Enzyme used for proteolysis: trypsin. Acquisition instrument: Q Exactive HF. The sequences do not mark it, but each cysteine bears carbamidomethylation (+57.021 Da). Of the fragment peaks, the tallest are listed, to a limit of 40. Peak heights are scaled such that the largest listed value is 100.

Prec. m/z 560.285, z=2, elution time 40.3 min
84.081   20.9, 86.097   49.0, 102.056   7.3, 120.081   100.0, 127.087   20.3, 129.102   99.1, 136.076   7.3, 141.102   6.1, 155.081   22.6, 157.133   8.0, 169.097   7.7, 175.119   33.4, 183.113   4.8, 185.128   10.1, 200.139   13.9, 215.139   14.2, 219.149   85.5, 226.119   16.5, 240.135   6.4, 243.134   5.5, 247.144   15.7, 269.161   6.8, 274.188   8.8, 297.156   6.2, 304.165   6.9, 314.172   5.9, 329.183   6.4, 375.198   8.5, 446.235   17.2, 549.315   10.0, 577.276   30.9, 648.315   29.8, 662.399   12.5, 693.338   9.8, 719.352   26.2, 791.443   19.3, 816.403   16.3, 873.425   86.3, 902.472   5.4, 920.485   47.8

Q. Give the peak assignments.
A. 175.12 y1 +R, 375.20 y3 +AE, 446.24 y4 +A, 577.28 y5 +M, 648.32 y6 +A, 719.35 y7 +A, 873.43 y9 +GP, 247.14 b2 +FV, 304.17 b3 +G, 816.40 b9, 219.15 a2, 127.09 int. GP-CO, 141.10 int. PA-CO, 155.08 int. GP, 169.10 int. PA, 226.12 int. GPA, 240.14 int. PAA, 297.16 int. GPAA, 102.06 imm E, 120.08 imm F

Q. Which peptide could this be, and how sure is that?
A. {"FVGPAAMAAER": "very strong"}

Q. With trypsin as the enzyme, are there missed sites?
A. No site was missed.

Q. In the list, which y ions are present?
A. y1, y3, y4, y5, y6, y7 and y9.